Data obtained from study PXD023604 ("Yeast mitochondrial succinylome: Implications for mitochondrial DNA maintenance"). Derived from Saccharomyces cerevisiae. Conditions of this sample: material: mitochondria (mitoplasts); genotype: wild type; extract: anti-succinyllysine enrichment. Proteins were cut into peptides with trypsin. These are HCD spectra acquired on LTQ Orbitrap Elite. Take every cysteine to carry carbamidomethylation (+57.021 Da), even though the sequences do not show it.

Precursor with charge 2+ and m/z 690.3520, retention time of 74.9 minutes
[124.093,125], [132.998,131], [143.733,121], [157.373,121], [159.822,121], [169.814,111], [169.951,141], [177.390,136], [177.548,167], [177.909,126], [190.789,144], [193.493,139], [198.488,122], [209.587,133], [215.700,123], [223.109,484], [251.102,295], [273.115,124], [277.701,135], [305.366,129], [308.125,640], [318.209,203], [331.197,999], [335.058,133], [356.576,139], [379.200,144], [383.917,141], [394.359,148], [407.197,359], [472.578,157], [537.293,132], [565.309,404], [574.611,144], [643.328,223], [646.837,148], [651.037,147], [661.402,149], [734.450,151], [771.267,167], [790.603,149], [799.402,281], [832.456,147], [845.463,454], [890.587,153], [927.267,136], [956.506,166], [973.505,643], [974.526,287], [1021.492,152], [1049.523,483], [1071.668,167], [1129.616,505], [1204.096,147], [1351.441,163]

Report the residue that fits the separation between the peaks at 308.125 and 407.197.
Delta = 99.072; match: valine (V) (residue mass 99.068).

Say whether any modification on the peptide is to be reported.
The answer is no.

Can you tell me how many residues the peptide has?
It has 12 residues.

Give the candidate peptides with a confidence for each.
SYGVQYTHIPSK
Posterior probability: 99%
Competing matches: -

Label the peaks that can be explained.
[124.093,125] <n/a>, [132.998,131] <n/a>, [143.733,121] <n/a>, [157.373,121] <n/a>, [159.822,121] <n/a>, [169.814,111] <n/a>, [169.951,141] <n/a>, [177.390,136] <n/a>, [177.548,167] <n/a>, [177.909,126] <n/a>, [190.789,144] <n/a>, [193.493,139] <n/a>, [198.488,122] <n/a>, [209.587,133] <n/a>, [215.700,123] <n/a>, [223.109,484] <a2>, [251.102,295] <b2>, [273.115,124] <n/a>, [277.701,135] <n/a>, [305.366,129] <n/a>, [308.125,640] <b3>, [318.209,203] <n/a>, [331.197,999] <y3>, [335.058,133] <n/a>, [356.576,139] <n/a>, [379.200,144] <a4>, [383.917,141] <n/a>, [394.359,148] <n/a>, [407.197,359] <b4>, [472.578,157] <n/a>, [537.293,132] <n/a>, [565.309,404] <y10^2+>, [574.611,144] <n/a>, [643.328,223] <n/a>, [646.837,148] <y11^2+>, [651.037,147] <n/a>, [661.402,149] <n/a>, [734.450,151] <n/a>, [771.267,167] <n/a>, [790.603,149] <n/a>, [799.402,281] <n/a>, [832.456,147] <n/a>, [845.463,454] <y7>, [890.587,153] <n/a>, [927.267,136] <n/a>, [956.506,166] <y8-17>, [973.505,643] <y8>, [974.526,287] <n/a>, [1021.492,152] <n/a>, [1049.523,483] <b9>, [1071.668,167] <n/a>, [1129.616,505] <y10>, [1204.096,147] <n/a>, [1351.441,163] <n/a>